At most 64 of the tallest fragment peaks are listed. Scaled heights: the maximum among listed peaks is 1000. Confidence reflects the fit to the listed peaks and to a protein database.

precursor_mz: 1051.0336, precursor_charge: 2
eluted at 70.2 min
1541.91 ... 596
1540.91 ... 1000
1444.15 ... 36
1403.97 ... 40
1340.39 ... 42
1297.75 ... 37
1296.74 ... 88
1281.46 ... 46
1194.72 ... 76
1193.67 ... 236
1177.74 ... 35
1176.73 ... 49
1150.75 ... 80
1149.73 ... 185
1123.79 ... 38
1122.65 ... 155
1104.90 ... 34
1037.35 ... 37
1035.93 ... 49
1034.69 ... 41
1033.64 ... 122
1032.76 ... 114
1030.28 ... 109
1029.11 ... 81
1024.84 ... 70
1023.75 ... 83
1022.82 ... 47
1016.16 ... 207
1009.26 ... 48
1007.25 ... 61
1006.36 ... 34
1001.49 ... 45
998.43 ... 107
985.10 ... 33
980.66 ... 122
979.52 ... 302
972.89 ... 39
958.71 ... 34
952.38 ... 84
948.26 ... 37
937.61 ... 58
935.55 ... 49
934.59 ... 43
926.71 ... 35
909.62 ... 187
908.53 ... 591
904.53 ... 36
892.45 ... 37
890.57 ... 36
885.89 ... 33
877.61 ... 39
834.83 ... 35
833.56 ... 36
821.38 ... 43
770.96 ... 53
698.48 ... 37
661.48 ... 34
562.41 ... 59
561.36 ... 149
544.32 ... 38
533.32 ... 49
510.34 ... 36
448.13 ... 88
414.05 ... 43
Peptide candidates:
* NAFDIPFFVAAPLSTFDTK - near certain, 99%
Elemental formula: C101H145N21O28; Theoretical neutral mass: 2100.0568 Da; Cleavages seen: 9 of 18; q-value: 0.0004; Source protein: Methylthioribose-1-phosphate isomerase (mtnA, O31662); Residues: 262-280; Protein's organism: Bacillus subtilis; Measured neutral mass: 2100.053 Da; Cleavage: one end was not made by the enzyme
Labelled peaks:
1541.91 ... 596 (y14 iso1)
1540.91 ... 1000 (y14)
1444.15 ... 36 (none)
1403.97 ... 40 (none)
1340.39 ... 42 (none)
1297.75 ... 37 (y12 iso1)
1296.74 ... 88 (y12)
1281.46 ... 46 (none)
1194.72 ... 76 (b11 iso1)
1193.67 ... 236 (b11)
1177.74 ... 35 (b11-NH3 iso1)
1176.73 ... 49 (b11-NH3)
1150.75 ... 80 (y11 iso1)
1149.73 ... 185 (y11)
1123.79 ... 38 (b10 iso1)
1122.65 ... 155 (b10)
1104.90 ... 34 (none)
1037.35 ... 37 (none)
1035.93 ... 49 (none)
1034.69 ... 41 (none)
1033.64 ... 122 (b9-H2O or y10-NH3)
1032.76 ... 114 (none)
1030.28 ... 109 (none)
1029.11 ... 81 (none)
1024.84 ... 70 (none)
1023.75 ... 83 (none)
1022.82 ... 47 (none)
1016.16 ... 207 (none)
1009.26 ... 48 (none)
1007.25 ... 61 (none)
1006.36 ... 34 (none)
1001.49 ... 45 (none)
998.43 ... 107 (none)
985.10 ... 33 (none)
980.66 ... 122 (y9 iso1)
979.52 ... 302 (y9)
972.89 ... 39 (none)
958.71 ... 34 (y17^2)
952.38 ... 84 (b8)
948.26 ... 37 (none)
937.61 ... 58 (none)
935.55 ... 49 (b8-NH3)
934.59 ... 43 (b8-H2O)
926.71 ... 35 (none)
909.62 ... 187 (y8 iso1)
908.53 ... 591 (y8)
904.53 ... 36 (none)
892.45 ... 37 (none)
890.57 ... 36 (y8-H2O)
885.89 ... 33 (none)
877.61 ... 39 (none)
834.83 ... 35 (none)
833.56 ... 36 (none)
821.38 ... 43 (none)
770.96 ... 53 (y14^2)
698.48 ... 37 (y6)
661.48 ... 34 (none)
562.41 ... 59 (b5 iso1)
561.36 ... 149 (b5)
544.32 ... 38 (b5-NH3)
533.32 ... 49 (a5)
510.34 ... 36 (y4)
448.13 ... 88 (b4)
414.05 ... 43 (none)

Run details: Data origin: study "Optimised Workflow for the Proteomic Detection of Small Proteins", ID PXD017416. The sample analysed here came from Bacillus subtilis subsp. subtilis str. 168. Recorded for this sample: strain: 168 trp+; material: cells (intracellular proteins); extract: Lys-C digest; method: LTQ Orbitrap Elite, CID. The technique used to fragment the peptides was CID. MS2 resolution: low (0.5 m/z tolerance).